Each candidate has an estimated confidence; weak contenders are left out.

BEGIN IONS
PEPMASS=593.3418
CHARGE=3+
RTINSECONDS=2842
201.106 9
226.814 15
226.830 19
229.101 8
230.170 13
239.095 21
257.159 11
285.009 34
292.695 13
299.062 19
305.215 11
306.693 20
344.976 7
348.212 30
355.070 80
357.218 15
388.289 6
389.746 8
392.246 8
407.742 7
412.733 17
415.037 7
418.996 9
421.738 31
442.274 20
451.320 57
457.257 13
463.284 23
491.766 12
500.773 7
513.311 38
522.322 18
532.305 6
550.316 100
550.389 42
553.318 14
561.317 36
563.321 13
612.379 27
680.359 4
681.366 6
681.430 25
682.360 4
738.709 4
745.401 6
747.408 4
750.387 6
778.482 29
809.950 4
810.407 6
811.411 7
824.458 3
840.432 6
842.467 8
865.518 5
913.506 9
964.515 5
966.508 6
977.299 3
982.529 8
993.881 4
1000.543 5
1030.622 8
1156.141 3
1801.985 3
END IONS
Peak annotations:
- y1 +K[TMTpro], 451.320
- y2 +V, 550.389
- y3 +M, 681.430
- y4 +P, 778.482
- y4²⁺, 389.746
- y5 +S, 865.518
- b1 +[TMTpro]-H, 442.274
- b2 +A, 513.311
- b2²⁺, 257.159
- b3 +V, 612.379
- b3²⁺, 306.693
- b4²⁺ +T, 357.218
- b5 +E, 842.467
- b5²⁺, 421.738
- b6 +A, 913.506
- b6²⁺, 457.257
- b7 +S, 1000.543
- b7²⁺, 500.773
- b4-H2O²⁺, 348.212
- b5-H2O, 824.458
- b5-H2O²⁺, 412.733
- b7-H2O, 982.529
- b7-H2O²⁺, 491.766
- internal-PM-CO, 201.106
- internal-PM, 229.101
- cleaved tag, 305.215
Call: [TMTpro]-HAVTEASPMVK[TMTpro], 99%
Elemental formula: C66[13C]14H134N16[15N]4O22S
Calculated mass: 1777.0053 Da
Matched intensity: 45%
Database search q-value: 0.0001
Precursor neutral mass: 1777.004 Da
Residues the ladder does not order: none

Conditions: Digestion: trypsin. Instrument = Orbitrap Fusion Lumos.